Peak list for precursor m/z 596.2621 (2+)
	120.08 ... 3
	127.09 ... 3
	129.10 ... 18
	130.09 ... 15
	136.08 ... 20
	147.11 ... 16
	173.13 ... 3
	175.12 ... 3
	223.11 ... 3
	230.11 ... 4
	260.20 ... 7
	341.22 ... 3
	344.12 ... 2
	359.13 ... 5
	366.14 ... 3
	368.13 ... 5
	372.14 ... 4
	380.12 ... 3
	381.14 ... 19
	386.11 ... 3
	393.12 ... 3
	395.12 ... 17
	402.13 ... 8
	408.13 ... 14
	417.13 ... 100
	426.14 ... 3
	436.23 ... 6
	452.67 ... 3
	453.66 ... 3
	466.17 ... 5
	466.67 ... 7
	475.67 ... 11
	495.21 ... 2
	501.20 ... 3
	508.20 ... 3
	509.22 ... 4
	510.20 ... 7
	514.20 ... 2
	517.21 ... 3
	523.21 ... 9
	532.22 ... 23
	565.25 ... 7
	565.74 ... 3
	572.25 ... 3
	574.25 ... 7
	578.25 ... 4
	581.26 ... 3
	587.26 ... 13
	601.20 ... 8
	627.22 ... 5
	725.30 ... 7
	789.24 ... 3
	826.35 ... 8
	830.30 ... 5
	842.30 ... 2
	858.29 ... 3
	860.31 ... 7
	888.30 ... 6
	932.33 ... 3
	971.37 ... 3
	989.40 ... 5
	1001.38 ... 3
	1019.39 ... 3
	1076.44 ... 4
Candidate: unidentified
Measured neutral mass: 1190.510 Da

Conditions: The study covers Mycobacterium tuberculosis and Homo sapiens. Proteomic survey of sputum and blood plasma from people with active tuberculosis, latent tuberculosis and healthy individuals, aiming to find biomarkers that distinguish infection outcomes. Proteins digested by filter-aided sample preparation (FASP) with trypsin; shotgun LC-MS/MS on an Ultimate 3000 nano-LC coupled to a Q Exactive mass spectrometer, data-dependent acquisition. The sample: material: blood plasma; extract: FASP tryptic digest. Cleavage enzyme: trypsin. Run on Q Exactive, fragmented with HCD.